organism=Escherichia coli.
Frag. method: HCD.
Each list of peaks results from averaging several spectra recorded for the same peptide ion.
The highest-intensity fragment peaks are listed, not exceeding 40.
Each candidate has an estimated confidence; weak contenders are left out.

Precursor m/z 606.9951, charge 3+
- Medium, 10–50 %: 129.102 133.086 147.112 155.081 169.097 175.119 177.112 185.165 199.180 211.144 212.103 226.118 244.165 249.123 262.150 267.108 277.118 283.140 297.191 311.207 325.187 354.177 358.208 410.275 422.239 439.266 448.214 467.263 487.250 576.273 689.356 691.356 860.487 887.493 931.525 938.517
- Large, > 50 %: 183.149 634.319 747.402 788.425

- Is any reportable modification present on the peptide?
  No reportable modification.

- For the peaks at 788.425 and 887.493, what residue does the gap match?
  Delta = 99.068; match: valine (V) (residue mass 99.068).

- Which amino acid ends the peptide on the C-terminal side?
  It is arginine (R).

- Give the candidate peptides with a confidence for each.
  GGPILLDEHVVIQGESR, almost certain

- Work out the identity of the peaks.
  [(175.12, "y1"), (212.10, "b3"), (262.15, "y2"), (297.19, "a4"), (325.19, "b4"), (448.21, "y4"), (576.27, "y5"), (689.36, "y6"), (691.36, "y12++"), (788.43, "y7"), (887.49, "y8")]